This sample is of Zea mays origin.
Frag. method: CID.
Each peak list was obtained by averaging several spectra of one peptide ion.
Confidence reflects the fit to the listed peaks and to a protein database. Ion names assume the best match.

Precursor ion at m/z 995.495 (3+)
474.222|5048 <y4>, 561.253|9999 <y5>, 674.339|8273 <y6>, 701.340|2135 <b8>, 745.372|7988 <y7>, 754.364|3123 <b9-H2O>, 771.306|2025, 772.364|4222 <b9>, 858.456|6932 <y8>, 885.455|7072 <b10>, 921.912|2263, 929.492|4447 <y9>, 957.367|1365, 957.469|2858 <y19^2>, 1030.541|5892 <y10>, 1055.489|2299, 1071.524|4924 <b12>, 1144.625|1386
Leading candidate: VVSAADASAIGEPVDGDSEAITALALSPDSR 0.90
Theoretical neutral mass: 2983.4622 Da | Stretches of unproven order: V1-S8, G11-E12, P13-I21, P28-R31